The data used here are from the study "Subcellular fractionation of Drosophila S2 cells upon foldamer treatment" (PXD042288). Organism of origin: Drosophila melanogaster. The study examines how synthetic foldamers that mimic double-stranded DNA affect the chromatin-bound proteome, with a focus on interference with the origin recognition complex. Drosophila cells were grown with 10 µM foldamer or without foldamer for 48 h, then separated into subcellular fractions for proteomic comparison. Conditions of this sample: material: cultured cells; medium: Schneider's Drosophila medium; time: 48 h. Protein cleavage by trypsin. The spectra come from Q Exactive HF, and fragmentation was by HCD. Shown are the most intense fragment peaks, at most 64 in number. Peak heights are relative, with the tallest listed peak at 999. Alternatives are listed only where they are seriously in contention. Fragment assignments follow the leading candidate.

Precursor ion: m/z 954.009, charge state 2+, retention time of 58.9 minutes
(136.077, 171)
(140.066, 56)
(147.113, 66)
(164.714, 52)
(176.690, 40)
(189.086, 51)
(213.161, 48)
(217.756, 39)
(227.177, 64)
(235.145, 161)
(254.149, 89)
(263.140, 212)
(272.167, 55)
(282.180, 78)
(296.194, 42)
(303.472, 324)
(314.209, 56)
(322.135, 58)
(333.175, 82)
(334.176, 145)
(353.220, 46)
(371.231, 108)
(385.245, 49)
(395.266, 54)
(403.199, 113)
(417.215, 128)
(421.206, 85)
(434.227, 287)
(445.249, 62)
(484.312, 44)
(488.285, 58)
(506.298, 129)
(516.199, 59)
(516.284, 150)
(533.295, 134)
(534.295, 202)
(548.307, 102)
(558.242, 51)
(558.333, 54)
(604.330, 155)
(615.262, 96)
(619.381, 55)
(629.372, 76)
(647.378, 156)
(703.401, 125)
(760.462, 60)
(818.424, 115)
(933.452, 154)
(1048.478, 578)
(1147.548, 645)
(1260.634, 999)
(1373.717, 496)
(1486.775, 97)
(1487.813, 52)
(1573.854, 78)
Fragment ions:
147.113: y1 +K
333.175: y3 +GE
434.227: y4 +T
533.295: y5 +V
604.330: y6 +A
703.401: y7 +V
818.424: y8 +D
933.452: y9 +D
1048.478: y10 +D
1147.548: y11 +V
1260.634: y12 +L
1373.717: y13 +I
1573.854: y15 +SL
263.140: b2 +VY
334.176: b3 +A
421.206: b4 +S
534.295: b5 +L
647.378: b6 +I
760.462: b7 +L
403.199: b4-18
516.284: b5-18
629.372: b6-18
235.145: a2
506.298: a5
619.381: a6
213.161: internal LV
227.177: internal LI
314.209: internal SLI
371.231: internal VAVT
385.245: internal ASLI
136.077: imm Y
Candidates:
#1 VYASLILVDDDVAVTGEK, probability 0.99
Elemental formula: C85H139N19O30
Intensity explained: 77%
Bonds covered: 15 of 17
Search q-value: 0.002
Source protein: Large ribosomal subunit protein P1 (RpLP1, P08570)
Residues: 10-27
Organism: Drosophila melanogaster
Precursor neutral mass: 1906.003 Da
Stretches of unproven order: V1-Y2, G16-E17